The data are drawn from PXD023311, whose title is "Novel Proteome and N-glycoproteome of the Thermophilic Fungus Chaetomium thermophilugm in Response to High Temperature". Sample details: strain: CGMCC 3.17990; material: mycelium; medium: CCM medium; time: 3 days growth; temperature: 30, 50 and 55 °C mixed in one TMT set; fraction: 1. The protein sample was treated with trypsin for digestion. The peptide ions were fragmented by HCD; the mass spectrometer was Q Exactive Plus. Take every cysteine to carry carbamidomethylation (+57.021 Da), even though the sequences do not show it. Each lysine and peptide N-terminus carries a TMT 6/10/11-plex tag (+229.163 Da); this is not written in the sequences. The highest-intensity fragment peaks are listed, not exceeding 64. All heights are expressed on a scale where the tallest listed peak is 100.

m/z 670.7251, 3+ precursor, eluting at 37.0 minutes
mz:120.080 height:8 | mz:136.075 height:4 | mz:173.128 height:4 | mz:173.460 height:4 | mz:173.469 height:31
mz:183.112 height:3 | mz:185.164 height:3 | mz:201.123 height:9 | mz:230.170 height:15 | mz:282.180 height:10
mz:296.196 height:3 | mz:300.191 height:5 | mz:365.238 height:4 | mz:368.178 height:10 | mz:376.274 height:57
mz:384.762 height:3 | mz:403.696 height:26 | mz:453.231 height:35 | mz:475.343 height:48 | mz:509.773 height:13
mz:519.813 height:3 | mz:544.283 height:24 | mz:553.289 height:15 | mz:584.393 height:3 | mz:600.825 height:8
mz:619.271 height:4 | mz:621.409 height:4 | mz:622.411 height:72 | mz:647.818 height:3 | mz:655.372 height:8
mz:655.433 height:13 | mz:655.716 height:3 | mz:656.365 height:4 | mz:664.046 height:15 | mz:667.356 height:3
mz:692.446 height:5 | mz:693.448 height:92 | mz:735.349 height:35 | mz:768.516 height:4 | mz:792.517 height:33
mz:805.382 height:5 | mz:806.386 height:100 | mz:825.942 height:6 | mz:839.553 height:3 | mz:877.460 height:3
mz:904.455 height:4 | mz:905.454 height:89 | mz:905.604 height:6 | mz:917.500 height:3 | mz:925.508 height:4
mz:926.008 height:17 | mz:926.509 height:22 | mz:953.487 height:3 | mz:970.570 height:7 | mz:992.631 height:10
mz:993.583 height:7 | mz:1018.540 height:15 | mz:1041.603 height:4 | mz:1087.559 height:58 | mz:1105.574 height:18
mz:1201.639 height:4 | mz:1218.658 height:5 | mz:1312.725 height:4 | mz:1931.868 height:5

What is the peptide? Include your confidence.
EFNDAVLSLVAFVK [99%]

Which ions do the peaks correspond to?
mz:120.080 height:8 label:immonium F | mz:136.075 height:4 label:? | mz:173.128 height:4 label:internal LS-CO | mz:173.460 height:4 label:? | mz:173.469 height:31 label:?
mz:183.112 height:3 label:internal LS-H2O | mz:185.164 height:3 label:? | mz:201.123 height:9 label:internal LS | mz:230.170 height:15 label:intact tag | mz:282.180 height:10 label:internal VLS-H2O
mz:296.196 height:3 label:? | mz:300.191 height:5 label:internal VLS | mz:365.238 height:4 label:? | mz:368.178 height:10 label:? | mz:376.274 height:57 label:y1
mz:384.762 height:3 label:? | mz:403.696 height:26 label:? | mz:453.231 height:35 label:? | mz:475.343 height:48 label:y2 | mz:509.773 height:13 label:?
mz:519.813 height:3 label:? | mz:544.283 height:24 label:? | mz:553.289 height:15 label:? | mz:584.393 height:3 label:? | mz:600.825 height:8 label:?
mz:619.271 height:4 label:? | mz:621.409 height:4 label:? | mz:622.411 height:72 label:y3 | mz:647.818 height:3 label:? | mz:655.372 height:8 label:?
mz:655.433 height:13 label:? | mz:655.716 height:3 label:? | mz:656.365 height:4 label:? | mz:664.046 height:15 label:? | mz:667.356 height:3 label:?
mz:692.446 height:5 label:? | mz:693.448 height:92 label:y4 | mz:735.349 height:35 label:b4 | mz:768.516 height:4 label:? | mz:792.517 height:33 label:y5
mz:805.382 height:5 label:? | mz:806.386 height:100 label:b5 | mz:825.942 height:6 label:? | mz:839.553 height:3 label:? | mz:877.460 height:3 label:a6
mz:904.455 height:4 label:? | mz:905.454 height:89 label:b6 | mz:905.604 height:6 label:y6 | mz:917.500 height:3 label:? | mz:925.508 height:4 label:?
mz:926.008 height:17 label:? | mz:926.509 height:22 label:? | mz:953.487 height:3 label:? | mz:970.570 height:7 label:? | mz:992.631 height:10 label:y7
mz:993.583 height:7 label:? | mz:1018.540 height:15 label:b7 | mz:1041.603 height:4 label:? | mz:1087.559 height:58 label:b8-H2O | mz:1105.574 height:18 label:b8
mz:1201.639 height:4 label:? | mz:1218.658 height:5 label:b9 | mz:1312.725 height:4 label:? | mz:1931.868 height:5 label:?
Apparently also in the isolation window: AVAIALAEAGADVLLVQR/3 at m/z 670.40, with b4 584.393, b5 655.433, b6 768.516, b7 839.553, y9 970.570, y10 1041.603